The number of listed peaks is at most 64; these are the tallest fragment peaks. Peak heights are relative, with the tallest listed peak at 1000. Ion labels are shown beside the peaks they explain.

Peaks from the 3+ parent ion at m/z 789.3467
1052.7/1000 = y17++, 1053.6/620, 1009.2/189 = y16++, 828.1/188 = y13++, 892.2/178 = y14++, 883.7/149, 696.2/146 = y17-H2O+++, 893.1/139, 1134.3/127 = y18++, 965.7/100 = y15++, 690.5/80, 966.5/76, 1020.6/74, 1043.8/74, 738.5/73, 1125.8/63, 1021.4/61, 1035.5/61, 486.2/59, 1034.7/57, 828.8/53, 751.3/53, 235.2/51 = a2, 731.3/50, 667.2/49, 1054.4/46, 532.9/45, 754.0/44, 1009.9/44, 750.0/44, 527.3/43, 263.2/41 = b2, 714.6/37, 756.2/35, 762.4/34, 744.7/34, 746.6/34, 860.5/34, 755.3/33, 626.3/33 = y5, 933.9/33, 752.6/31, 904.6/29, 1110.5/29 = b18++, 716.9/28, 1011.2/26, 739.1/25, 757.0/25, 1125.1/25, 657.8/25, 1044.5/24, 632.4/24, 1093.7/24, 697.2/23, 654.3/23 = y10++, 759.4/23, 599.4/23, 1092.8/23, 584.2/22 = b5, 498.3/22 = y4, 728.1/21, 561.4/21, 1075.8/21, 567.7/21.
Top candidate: VYSSFQSLM[Oxidation]NEC[Carbamidomethyl]YDKYTSK
Est. probability: 99%
Other possibilities: none in contention
Modified residues: oxidation on M9 and carbamidomethylation on C12
Elemental formula: C103H152N24O36S2
Intensity explained: 43%
Bond coverage: 10 of 18
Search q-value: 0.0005
Neutral mass: 2365.018 Da
Stretches of unproven order: S7-M9, N10-D14, Y16-S18

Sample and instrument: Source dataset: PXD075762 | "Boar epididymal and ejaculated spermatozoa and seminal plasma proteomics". The material is from Sus scrofa domesticus. Sample details: strain: Pietrain; material: ejaculated spermatozoa; health: mature fertile; fraction: gel band 3; extract: SDS extraction, SDS-PAGE in-gel tryptic digest. For digestion, trypsin was used. Instrument = LTQ Orbitrap Velos; fragmentation = CID. MS2 resolution: low (0.5 m/z tolerance).